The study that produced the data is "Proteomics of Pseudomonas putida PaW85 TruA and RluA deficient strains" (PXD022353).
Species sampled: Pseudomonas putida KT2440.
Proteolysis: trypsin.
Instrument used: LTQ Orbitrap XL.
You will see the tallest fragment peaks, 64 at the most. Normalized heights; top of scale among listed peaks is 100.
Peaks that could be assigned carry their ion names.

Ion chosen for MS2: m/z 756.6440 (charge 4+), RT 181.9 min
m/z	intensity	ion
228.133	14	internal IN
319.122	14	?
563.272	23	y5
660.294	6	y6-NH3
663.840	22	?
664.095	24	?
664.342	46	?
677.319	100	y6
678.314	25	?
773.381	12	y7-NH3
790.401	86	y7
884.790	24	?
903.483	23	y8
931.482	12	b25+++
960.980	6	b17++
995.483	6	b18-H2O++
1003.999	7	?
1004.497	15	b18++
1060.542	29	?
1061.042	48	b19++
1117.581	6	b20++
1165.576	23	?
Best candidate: VTEGRPHVVDMIKN[Deamidated]DEVSLIINTTEGR (0.65); else another sequence or form (0.35)